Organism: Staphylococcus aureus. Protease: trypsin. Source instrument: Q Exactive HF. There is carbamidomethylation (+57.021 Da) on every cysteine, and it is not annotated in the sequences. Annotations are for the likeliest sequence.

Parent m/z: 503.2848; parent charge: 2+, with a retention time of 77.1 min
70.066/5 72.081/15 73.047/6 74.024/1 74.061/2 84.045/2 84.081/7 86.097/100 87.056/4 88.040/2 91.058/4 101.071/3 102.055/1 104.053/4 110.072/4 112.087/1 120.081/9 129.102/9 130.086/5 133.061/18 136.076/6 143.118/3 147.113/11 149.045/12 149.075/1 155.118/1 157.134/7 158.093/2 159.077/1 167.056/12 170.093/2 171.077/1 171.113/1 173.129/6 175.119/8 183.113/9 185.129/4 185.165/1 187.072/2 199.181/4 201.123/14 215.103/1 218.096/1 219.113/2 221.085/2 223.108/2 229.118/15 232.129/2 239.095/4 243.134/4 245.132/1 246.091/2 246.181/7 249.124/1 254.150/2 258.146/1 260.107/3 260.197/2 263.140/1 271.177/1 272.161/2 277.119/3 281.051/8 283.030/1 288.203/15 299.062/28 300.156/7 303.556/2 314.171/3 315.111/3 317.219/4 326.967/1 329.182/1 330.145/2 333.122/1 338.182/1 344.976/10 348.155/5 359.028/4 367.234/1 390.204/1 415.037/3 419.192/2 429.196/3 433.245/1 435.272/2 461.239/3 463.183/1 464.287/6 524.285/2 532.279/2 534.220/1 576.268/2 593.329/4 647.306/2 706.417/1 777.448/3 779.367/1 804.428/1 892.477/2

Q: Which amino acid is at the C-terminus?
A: Lysine, written K.

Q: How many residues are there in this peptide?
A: Residue count: 9.

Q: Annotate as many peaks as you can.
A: imm. V 72.081, imm. E-18 84.045, imm. K-17 84.081, imm. L/I 86.097, imm. D 88.040, imm. E 102.055, imm. F 120.081, y1-18 129.102, y1-17 130.086, y1 147.113, a2 201.123, b2 229.118, y2 246.181, a3 272.161, b3 300.156, AIE internal 314.171, y3 317.219, EFA-18 internal 330.145, EFA internal 348.155, IEF internal 390.204, DAIE internal 429.196, AIEF internal 461.239, y4 464.287, y5 593.329, y6 706.417, y7 777.448, y8 892.477

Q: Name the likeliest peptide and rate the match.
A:
1. IDAIEFAVK: 0.99